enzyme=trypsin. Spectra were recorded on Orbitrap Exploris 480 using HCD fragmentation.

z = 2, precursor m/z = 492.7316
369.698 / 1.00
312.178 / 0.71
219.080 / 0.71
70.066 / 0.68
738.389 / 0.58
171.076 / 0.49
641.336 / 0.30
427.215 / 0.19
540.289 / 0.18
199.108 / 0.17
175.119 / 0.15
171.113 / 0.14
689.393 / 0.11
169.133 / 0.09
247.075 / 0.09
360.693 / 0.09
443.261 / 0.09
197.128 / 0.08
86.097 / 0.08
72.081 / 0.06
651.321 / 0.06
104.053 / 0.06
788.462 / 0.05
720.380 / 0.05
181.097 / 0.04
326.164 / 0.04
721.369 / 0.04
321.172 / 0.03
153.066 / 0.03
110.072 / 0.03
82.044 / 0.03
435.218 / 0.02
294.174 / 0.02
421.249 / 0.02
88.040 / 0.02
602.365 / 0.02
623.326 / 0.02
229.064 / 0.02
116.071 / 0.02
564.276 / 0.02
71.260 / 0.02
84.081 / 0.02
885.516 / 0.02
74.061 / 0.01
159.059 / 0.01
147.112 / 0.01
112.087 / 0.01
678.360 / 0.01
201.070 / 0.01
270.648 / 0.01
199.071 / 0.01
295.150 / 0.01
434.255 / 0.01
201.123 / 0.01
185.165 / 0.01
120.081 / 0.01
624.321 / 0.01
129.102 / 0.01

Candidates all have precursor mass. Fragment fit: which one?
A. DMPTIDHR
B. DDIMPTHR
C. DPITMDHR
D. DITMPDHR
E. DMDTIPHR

DMPTIDHR, option A. Matched b and y ions stand at 10 for A, 3 for B, 4 for C, 3 for D and 6 for E.

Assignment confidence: firm
Ions assigned:
m/z 175.119: y1 +R
m/z 312.178: y2 +H
m/z 540.289: y4 +ID
m/z 270.648: y4++
m/z 641.336: y5 +T
m/z 321.172: y5++
m/z 738.389: y6 +P
m/z 369.698: y6++
m/z 435.218: y7++ +M
m/z 247.075: b2 +DM
m/z 295.150: y2-NH3
m/z 623.326: y5-H2O
m/z 720.380: y6-H2O
m/z 721.369: y6-NH3
m/z 360.693: y6-H2O++
m/z 229.064: b2-H2O
m/z 88.040: a1
m/z 219.080: a2
m/z 171.113: PT-CO internal
m/z 181.097: PT-H2O internal
m/z 199.108: PT internal
m/z 427.215: PTID internal
m/z 564.276: PTIDH internal
m/z 70.066: immonium P
m/z 74.061: immonium T
m/z 86.097: immonium L/I
m/z 104.053: immonium M
m/z 110.072: immonium H
m/z 112.087: immonium R-NH3